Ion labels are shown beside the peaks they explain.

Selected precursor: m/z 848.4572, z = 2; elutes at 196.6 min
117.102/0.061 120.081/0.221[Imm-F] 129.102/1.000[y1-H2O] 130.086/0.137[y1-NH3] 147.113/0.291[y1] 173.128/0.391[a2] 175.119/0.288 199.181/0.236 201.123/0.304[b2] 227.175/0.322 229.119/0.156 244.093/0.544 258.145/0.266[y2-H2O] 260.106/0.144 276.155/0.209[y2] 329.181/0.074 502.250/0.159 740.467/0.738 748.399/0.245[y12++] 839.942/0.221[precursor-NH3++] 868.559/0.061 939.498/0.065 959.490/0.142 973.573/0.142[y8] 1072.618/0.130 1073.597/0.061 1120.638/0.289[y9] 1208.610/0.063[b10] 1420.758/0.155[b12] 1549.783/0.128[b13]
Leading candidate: SLNNFFTIRDVLEK (confidence 90%)
Modified residues: none; Elemental formula: C77H122N20O23; Monoisotopic mass: 1694.8992 Da; Mass error: +0.4 ppm; Bond coverage: 6 of 13; Order not shown by the fragments: S1-L2, N3-F5, T7-D10, V11-L12

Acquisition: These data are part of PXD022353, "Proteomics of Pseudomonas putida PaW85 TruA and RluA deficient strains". Species of origin: Pseudomonas putida KT2440. Sample details: strain: PaW85 (KT2440 isogenic); material: whole cells; genotype: wild type; medium: M9 glucose + casamino acids; time: mid-log phase. The protease used was trypsin. Instrument = LTQ Orbitrap XL.